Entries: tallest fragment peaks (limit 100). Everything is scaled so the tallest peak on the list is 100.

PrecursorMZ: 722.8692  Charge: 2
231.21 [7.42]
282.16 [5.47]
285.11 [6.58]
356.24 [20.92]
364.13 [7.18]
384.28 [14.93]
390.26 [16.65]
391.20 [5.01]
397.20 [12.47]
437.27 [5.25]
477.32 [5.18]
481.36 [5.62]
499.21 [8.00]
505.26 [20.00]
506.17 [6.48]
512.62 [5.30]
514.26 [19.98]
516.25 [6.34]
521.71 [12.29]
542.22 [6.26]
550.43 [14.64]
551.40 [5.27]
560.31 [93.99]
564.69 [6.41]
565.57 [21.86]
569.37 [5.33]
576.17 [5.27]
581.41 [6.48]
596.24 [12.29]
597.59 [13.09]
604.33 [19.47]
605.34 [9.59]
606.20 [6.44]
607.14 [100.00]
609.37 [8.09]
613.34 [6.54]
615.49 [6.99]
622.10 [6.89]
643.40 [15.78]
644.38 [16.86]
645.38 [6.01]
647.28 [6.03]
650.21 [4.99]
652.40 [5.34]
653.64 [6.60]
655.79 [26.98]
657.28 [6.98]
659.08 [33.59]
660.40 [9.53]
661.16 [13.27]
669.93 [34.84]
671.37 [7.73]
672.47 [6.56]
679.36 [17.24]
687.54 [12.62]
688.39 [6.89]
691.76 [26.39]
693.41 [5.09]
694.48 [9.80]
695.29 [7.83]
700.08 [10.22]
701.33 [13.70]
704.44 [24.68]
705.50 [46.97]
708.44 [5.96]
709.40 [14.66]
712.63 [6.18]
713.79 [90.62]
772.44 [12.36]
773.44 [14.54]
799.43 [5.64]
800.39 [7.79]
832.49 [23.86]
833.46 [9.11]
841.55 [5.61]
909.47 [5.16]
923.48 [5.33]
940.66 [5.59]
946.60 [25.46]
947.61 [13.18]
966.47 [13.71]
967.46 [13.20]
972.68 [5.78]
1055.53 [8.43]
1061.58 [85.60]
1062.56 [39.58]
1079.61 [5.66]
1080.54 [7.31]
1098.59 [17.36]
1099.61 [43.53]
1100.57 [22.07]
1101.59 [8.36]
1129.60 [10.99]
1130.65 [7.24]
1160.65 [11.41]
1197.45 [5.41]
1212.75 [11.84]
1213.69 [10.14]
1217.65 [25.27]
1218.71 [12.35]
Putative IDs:
  AGVGVDNIDVDAATK (confidence 99%)
PTMs: none
Elemental formula: C60H101N17O24
Calculated monoisotopic mass: 1443.7205 Da
Error: +2.3 ppm
Share of listed intensity explained: 40%
Cleavages seen: 10 of 14
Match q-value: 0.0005
From protein: D-3-phosphoglycerate dehydrogenase (HNR31_000011, A0A7V9Z395)
Fragment matches: y2-17 at 231.21, b4 at 285.11, a5 at 356.24, b5 at 384.28, y4 at 390.26, y4 iso1 at 391.20, b6-18 at 481.36, b6 at 499.21, y5 at 505.26, y5 iso1 at 506.17, b7-17 at 596.24, y6 at 604.33, y6 iso1 at 605.34, y12(2+) at 609.37, b7 at 613.34, y13(2+) at 659.08, y14(2+) at 687.54, b8-18 at 708.44, b8-17 at 709.40, parent-18(2+) at 713.79, y8 at 832.49, y8 iso1 at 833.46, b9 at 841.55, b10-17 at 923.48, b10 at 940.66, y9 at 946.60, y9 iso1 at 947.61, b11 at 1055.53, y10 at 1061.58, y10 iso1 at 1062.56, a12 at 1098.59, y11 at 1160.65, y12 at 1217.65, y12 iso1 at 1218.71

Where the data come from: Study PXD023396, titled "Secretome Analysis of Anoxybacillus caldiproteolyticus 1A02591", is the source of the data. The sample is from Thermaerobacillus caldiproteolyticus. Recorded for this sample: strain: 1A02591; material: culture supernatant (secretome); medium: casein medium (0.3% casein, 0.2% yeast extract, artificial seawater, pH 7.5); time: 12 h growth at 55°C; extract: TCA/acetone precipitated proteins, trypsin digest; genome: JAEILW000000000. Proteolysis was carried out with trypsin. Instrument: LTQ Orbitrap Elite; fragmentation: CID. Low-resolution MS/MS; allow 0.5 m/z on fragment masses.